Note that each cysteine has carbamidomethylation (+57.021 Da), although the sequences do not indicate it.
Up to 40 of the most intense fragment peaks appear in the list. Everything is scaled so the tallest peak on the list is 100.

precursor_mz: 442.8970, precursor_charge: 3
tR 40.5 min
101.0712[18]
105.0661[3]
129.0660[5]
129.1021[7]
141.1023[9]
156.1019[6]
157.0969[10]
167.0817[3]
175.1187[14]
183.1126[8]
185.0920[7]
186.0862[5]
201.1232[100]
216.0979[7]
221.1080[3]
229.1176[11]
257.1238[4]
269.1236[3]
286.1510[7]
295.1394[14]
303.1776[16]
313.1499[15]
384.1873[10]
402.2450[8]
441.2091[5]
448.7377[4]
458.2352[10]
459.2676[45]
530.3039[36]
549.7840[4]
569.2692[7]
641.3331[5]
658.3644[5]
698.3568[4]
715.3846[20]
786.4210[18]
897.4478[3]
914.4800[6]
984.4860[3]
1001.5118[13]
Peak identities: [(175.1187, "y1 +R"), (303.1776, "y2 +Q"), (402.2450, "y3 +V"), (459.2676, "y4 +G"), (530.3039, "y5 +A"), (658.3644, "y6 +Q"), (715.3846, "y7 +G"), (786.4210, "y8 +A"), (914.4800, "y9 +Q"), (1001.5118, "y10 +S"), (549.7840, "y11^2 +P"), (229.1176, "b2 +DL"), (286.1510, "y2-17"), (641.3331, "y6-17"), (698.3568, "y7-17"), (897.4478, "y9-17"), (984.4860, "y10-17"), (201.1232, "a2"), (129.0660, "internal AG"), (129.1021, "internal GV-28"), (157.0969, "internal GV"), (167.0817, "internal PS-18"), (185.0920, "internal PS"), (186.0862, "internal GQ"), (216.0979, "internal SQ"), (257.1238, "internal QAG"), (295.1394, "internal PSQ-18"), (313.1499, "internal PSQ"), (384.1873, "internal PSQA"), (441.2091, "internal PSQAG"), (569.2692, "internal PSQAGQ"), (101.0712, "immonium Q")]
Peptide: DLPSQAGQAGVQR (0.99)
Molecular formula: C54H91N19O20
Theoretical neutral mass: 1325.6688 Da
Matched intensity: 90%
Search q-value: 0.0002
Taxon: Chlorella vulgaris
Observed mass: 1325.669 Da

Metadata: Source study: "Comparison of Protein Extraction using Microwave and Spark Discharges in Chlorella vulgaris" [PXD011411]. Organism: Chlorella vulgaris. Protease for the digest: trypsin. Instrument used: Q Exactive. Fragmentation used: HCD.